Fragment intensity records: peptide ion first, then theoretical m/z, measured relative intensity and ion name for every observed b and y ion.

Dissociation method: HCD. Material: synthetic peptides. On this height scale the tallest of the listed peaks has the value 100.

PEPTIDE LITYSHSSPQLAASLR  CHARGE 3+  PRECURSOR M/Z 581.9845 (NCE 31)
'175.119': 14 "y1"
'227.175': 40 "b2"
'259.158': 1 "y5²⁺"
'288.203': 5 "y2"
'315.700': 1 "y6²⁺"
'328.223': 6 "b3"
'375.235': 16 "y3"
'428.256': 16 "y8²⁺"
'445.224': 1 "b8²⁺"
'446.272': 44 "y4"
'493.751': 1 "b9²⁺"
'517.309': 85 "y5"
'557.780': 4 "b10²⁺"
'583.817': 31 "y11²⁺"
'614.322': 3 "b11²⁺"
'627.333': 28 "y12²⁺"
'630.393': 56 "y6"
'708.865': 13 "y13²⁺"
'715.377': 2 "b6"
'758.452': 9 "y7"
'759.389': 100 "y14²⁺"
'802.409': 3 "b7"
'815.931': 13 "y15²⁺"
'855.505': 49 "y8"
'889.441': 10 "b8"
'942.537': 32 "y9"
'1029.569': 47 "y10"
'1114.553': 15 "b10"
'1166.628': 5 "y11"
'1227.637': 1 "b11"
'1253.660': 6 "y12"

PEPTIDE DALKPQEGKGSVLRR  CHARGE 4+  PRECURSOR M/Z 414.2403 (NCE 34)
'166.114': 1 "y2²⁺"
'175.119': 25 "y1"
'187.071': 22 "b2"
'222.656': 1 "y3²⁺"
'272.190': 1 "y4²⁺"
'272.512': 1 "y7³⁺"
'291.519': 12 "y8³⁺"
'300.155': 2 "b3"
'315.706': 1 "y5²⁺"
'331.220': 1 "y2"
'334.533': 1 "y9³⁺"
'342.186': 1 "b10³⁺"
'344.217': 24 "y6²⁺"
'377.219': 2 "y10³⁺"
'408.264': 6 "y7²⁺"
'409.570': 100 "y11³⁺"
'436.775': 32 "y8²⁺"
'444.304': 1 "y3"
'452.269': 40 "y12³⁺"
'489.963': 5 "y13³⁺"
'501.296': 22 "y9²⁺"
'513.642': 2 "y14³⁺"
'525.303': 1 "b5"
'565.325': 21 "y10²⁺"
'613.852': 97 "y11²⁺"
'653.362': 1 "b6"
'677.899': 3 "y12²⁺"
'687.426': 1 "y6"
'782.404': 1 "b7"
'872.542': 1 "y8"
'1001.585': 1 "y9"

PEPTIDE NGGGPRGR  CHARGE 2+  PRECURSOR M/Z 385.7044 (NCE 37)
'172.072': 54 "b2"
'175.119': 100 "y1"
'229.093': 7 "b3"
'232.140': 80 "y2"
'243.151': 13 "y4²⁺"
'271.662': 7 "y5²⁺"
'286.115': 4 "b4"
'300.172': 30 "y6²⁺"
'328.683': 52 "y7²⁺"
'599.337': 5 "y6"
'656.359': 16 "y7"

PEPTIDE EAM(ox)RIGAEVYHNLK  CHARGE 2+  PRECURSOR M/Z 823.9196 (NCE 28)
'147.113': 6 "y1"
'260.197': 5 "y2"
'374.240': 32 "y3"
'504.223': 3 "b4"
'511.299': 22 "y4"
'637.303': 24 "b11²⁺"
'674.362': 14 "y5"
'694.325': 100 "b12²⁺"
'745.366': 3 "b7"
'750.867': 62 "b13²⁺"
'759.398': 11 "y13²⁺"
'773.430': 7 "y6"
'874.409': 10 "b8"
'902.473': 3 "y7"
'973.477': 13 "b9"
'1030.532': 6 "y9"
'1136.541': 22 "b10"
'1143.616': 5 "y10"
'1273.599': 16 "b11"

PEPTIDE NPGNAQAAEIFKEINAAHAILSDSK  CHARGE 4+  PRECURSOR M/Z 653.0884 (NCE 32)
'147.113': 27 "y1"
'212.103': 26 "b2"
'234.145': 100 "y2"
'269.124': 10 "b3"
'435.738': 37 "y8²⁺"
'548.630': 10 "y15³⁺"
'549.288': 22 "y5"
'563.796': 9 "y11²⁺"
'586.325': 14 "y16³⁺"
'620.338': 23 "y12²⁺"
'626.315': 7 "b18³⁺"
'629.339': 14 "y17³⁺"
'653.018': 24 "y18³⁺"
'662.372': 22 "y6"
'676.697': 37 "y19³⁺"
'684.859': 19 "y13²⁺"
'719.383': 19 "y20³⁺"
'733.409': 36 "y7"
'743.062': 22 "y21³⁺"
'748.907': 27 "y14²⁺"
'781.076': 13 "y22³⁺"
'800.084': 11 "y23³⁺"
'822.441': 28 "y15²⁺"
'870.468': 22 "y8"
'878.983': 9 "y16²⁺"
'941.505': 8 "y9"
'943.505': 12 "y17²⁺"
'979.023': 11 "y18²⁺"
'1014.542': 12 "y19²⁺"

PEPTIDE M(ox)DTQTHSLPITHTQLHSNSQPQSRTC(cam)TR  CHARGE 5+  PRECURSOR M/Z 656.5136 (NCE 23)
'263.070': 15 "b2"
'364.117': 4 "b3"
'365.645': 4 "b6²⁺"
'409.161': 17 "b7²⁺"
'465.703': 22 "b8²⁺"
'503.248': 5 "y8²⁺"
'514.229': 6 "b9²⁺"
'570.771': 4 "b10²⁺"
'619.969': 9 "b16³⁺"
'634.306': 21 "y16³⁺"
'667.815': 7 "y11²⁺"
'679.993': 20 "y17³⁺"
'689.825': 3 "b12²⁺"
'693.346': 4 "y5"
'711.331': 13 "y12²⁺"
'713.675': 26 "y18³⁺"
'751.370': 15 "y19³⁺"
'779.861': 10 "y13²⁺"
'780.378': 4 "y6"
'783.721': 100 "y20³⁺"
'817.315': 4 "b7"
'821.415': 4 "y21³⁺"
'850.426': 7 "y22³⁺"
'930.399': 14 "b8"

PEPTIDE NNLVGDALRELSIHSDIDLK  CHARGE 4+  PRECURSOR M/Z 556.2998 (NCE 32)
'147.113': 27 "y1"
'229.093': 54 "b2"
'260.197': 100 "y2"
'314.175': 3 "y8³⁺"
'342.177': 22 "b3"
'343.185': 4 "y9³⁺"
'375.224': 3 "y3"
'414.217': 14 "y7²⁺"
'470.759': 2 "y8²⁺"
'488.308': 8 "y4"
'514.275': 1 "y9²⁺"
'537.302': 10 "y14³⁺"
'570.817': 3 "y10²⁺"
'575.644': 3 "y15³⁺"
'594.651': 56 "y16³⁺"
'603.335': 5 "y5"
'627.674': 45 "y17³⁺"
'665.369': 10 "y18³⁺"
'690.367': 24 "y6"
'692.695': 1 "b19³⁺"
'769.930': 1 "y13²⁺"
'805.449': 4 "y14²⁺"
'827.426': 13 "y7"
'862.963': 3 "y15²⁺"
'867.942': 14 "b16²⁺"
'891.473': 25 "y16²⁺"
'924.484': 2 "b17²⁺"
'940.510': 2 "y8"
'941.007': 7 "y17²⁺"
'1054.571': 9 "y19²⁺"

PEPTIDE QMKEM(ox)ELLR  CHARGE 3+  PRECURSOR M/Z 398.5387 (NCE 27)
'175.119': 36 "y1"
'201.147': 3 "y3²⁺"
'259.126': 1 "b4²⁺"
'260.106': 1 "b2"
'288.203': 100 "y2"
'332.643': 1 "b5²⁺"
'339.186': 2 "y5²⁺"
'401.287': 71 "y3"
'403.707': 1 "y6²⁺"
'467.755': 41 "y7²⁺"
'510.249': 2 "b8²⁺"
'517.244': 1 "b4"
'530.330': 49 "y4"
'533.275': 20 "y8²⁺"
'677.365': 7 "y5"
'806.408': 11 "y6"
'934.503': 1 "y7"

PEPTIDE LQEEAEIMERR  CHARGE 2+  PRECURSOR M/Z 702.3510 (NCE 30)
'175.119': 96 "y1"
'242.150': 100 "b2"
'331.220': 88 "y2"
'352.697': 11 "y5²⁺"
'371.193': 32 "b3"
'452.737': 97 "y7²⁺"
'517.258': 88 "y8²⁺"
'581.780': 53 "y9²⁺"
'591.303': 16 "y4"
'645.809': 67 "y10²⁺"
'700.315': 18 "b6"
'704.387': 41 "y5"
'1162.552': 53 "y9"
'1229.583': 55 "b10"

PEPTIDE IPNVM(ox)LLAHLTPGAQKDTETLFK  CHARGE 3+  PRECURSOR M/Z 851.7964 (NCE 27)
'147.113': 20 "y1"
'211.144': 17 "b2"
'294.181': 26 "y2"
'325.187': 12 "b3"
'424.255': 11 "b4"
'503.281': 45 "b9²⁺"
'508.313': 15 "y4"
'559.823': 25 "b10²⁺"
'610.347': 86 "b11²⁺"
'667.851': 100 "y12²⁺"
'684.375': 12 "b6"
'718.375': 30 "y13²⁺"
'738.403': 20 "y6"
'843.446': 42 "y15²⁺"
'1065.567': 29 "y19²⁺"
'1172.122': 34 "y21²⁺"
'1219.687': 27 "b11"
'1220.649': 14 "y22²⁺"
'1334.695': 73 "y12"

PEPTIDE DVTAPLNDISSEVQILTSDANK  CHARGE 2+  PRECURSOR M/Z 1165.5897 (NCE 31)
'215.103': 36 "b2"
'261.156': 12 "y2"
'316.150': 22 "b3"
'332.193': 15 "y3"
'534.252': 30 "y5"
'635.299': 67 "y6"
'748.384': 67 "y7"
'861.468': 25 "y8"
'972.500': 100 "y18²⁺"
'1008.018': 17 "y19²⁺"
'1619.812': 21 "y15"
'1733.855': 24 "y16"
'1846.939': 15 "y17"
'1943.992': 55 "y18"

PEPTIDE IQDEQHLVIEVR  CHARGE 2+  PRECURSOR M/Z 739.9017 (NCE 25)
'175.119': 46 "y1"
'242.150': 41 "b2"
'274.187': 71 "y2"
'403.230': 37 "y3"
'516.314': 50 "y4"
'615.382': 70 "y5"
'619.330': 65 "y10²⁺"
'683.360': 64 "y11²⁺"
'728.466': 59 "y6"
'751.337': 32 "b6"
'864.421': 45 "b7"
'865.525': 100 "y7"
'963.489': 48 "b8"
'1076.573': 30 "b9"
'1205.616': 65 "b10"
'1237.654': 82 "y10"